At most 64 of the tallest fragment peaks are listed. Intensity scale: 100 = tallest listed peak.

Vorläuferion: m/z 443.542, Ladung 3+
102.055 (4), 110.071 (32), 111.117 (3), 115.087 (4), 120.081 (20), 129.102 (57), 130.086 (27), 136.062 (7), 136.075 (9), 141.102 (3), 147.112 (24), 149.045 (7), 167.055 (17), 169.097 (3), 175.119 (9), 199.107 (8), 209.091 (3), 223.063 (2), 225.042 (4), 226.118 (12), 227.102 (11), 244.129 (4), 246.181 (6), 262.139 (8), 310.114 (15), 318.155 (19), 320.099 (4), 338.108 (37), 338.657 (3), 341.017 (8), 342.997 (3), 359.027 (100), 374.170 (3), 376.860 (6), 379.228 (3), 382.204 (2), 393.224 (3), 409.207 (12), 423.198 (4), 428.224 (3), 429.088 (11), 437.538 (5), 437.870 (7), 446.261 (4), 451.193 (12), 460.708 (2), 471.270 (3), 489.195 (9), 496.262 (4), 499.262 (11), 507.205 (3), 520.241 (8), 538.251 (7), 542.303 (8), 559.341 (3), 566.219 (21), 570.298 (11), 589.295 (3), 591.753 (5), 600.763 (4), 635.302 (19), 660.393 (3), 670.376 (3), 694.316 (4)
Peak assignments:
ion	m/z
immonium E	102.055
immonium H	110.071
immonium F	120.081
y1-H2O	129.102
y1-NH3	130.086
y1	147.112
internal PE-CO	199.107
internal PE-H2O	209.091
internal PE	227.102
y2-H2O	244.129
y2	262.139
a3	310.114
y5++	318.155
b3-H2O	320.099
b3	338.108
b6-H2O++	338.657
internal PEF	374.170
y9+++	376.860
y6++	382.204
y3	409.207
a4	423.198
precursor-H2O+++	437.538
precursor-NH3+++	437.870
b4	451.193
b8++	460.708
internal PEFD	489.195
y8++	496.262
y4-H2O	520.241
y4	538.251
b5	566.219
b10++	591.753
y5	635.302
b6	694.316
Best hit: [Formyl]-GDHLDKPEFDK
Estimated probability: 85%
Lower-ranked matches: something unlisted (confidence 15%)
Elemental formula: C58H85N15O21
Calculated monoisotopic mass: 1327.6044 Da
Explained intensity: 60%
Bond coverage: 9 of 10
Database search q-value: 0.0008
Protein match: DNA-directed RNA polymerase subunit beta' (rpoC, Q9AAU1)
Measured neutral mass: 1327.604 Da

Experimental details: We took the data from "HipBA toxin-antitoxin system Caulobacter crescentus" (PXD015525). Sample organism: Caulobacter vibrioides NA1000. Conditions of this sample: strain: NA1000; material: cells; genotype: wild type; time: exponential phase; medium: PYE; extract: SCX fraction, IMAC phosphopeptide enrichment. The proteins had been digested by trypsin. Data were collected with HCD fragmentation on Q Exactive.